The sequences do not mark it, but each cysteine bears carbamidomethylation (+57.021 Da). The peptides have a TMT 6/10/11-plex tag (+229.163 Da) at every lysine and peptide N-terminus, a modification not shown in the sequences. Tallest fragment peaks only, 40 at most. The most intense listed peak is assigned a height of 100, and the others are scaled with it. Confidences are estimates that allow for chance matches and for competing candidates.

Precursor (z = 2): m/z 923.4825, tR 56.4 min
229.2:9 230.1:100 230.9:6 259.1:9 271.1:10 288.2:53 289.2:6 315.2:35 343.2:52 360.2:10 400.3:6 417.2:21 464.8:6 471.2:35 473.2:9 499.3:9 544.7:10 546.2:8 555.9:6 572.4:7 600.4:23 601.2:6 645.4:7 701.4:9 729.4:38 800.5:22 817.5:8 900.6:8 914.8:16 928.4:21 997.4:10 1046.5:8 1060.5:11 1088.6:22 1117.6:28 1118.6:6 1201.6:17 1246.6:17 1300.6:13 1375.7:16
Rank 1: IQEEAQCLVEELR, 0.99
Modified residues: only the fixed ones | Molecular formula: C75[13C]4H133N20[15N]O27S | Explained intensity: 71% | Bonds covered: 11 of 12 | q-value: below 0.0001 | Source protein: Cytochrome P450 2B10 (Cyp2b10, P12791) | Protein positions: 146-158 | Species: Mus musculus
Identified fragments:
229.2:9(?) 230.1:100(?) 230.9:6(?) 259.1:9(?) 271.1:10(y2-17) 288.2:53(y2) 289.2:6(?) 315.2:35(a1) 343.2:52(b1) 360.2:10(?) 400.3:6(y3-17) 417.2:21(y3) 464.8:6(?) 471.2:35(b2) 473.2:9(?) 499.3:9(?) 544.7:10(?) 546.2:8(y4) 555.9:6(?) 572.4:7(a3) 600.4:23(b3) 601.2:6(b3 13C) 645.4:7(y5) 701.4:9(a4) 729.4:38(b4) 800.5:22(b5) 817.5:8(?) 900.6:8(?) 914.8:16(parent-18(2+)) 928.4:21(b6) 997.4:10(?) 1046.5:8(y8) 1060.5:11(a7) 1088.6:22(b7) 1117.6:28(y9) 1118.6:6(y9 13C) 1201.6:17(b8) 1246.6:17(y10) 1300.6:13(b9) 1375.7:16(y11)

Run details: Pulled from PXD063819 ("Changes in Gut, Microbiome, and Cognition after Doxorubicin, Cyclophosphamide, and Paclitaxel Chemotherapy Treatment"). Sample from Mus musculus. Mice were treated with chemotherapy (doxorubicin, cyclophosphamide and paclitaxel) to relate intestinal inflammation, gut microbiome changes and cognitive changes. Proteins were quantified in one TMT multiplex combining treated and control samples, split into basic-pH super-fractions. Enzyme used for proteolysis: trypsin. Instrument used: Orbitrap Eclipse. The fragment scans are low resolution (about ±0.5 m/z).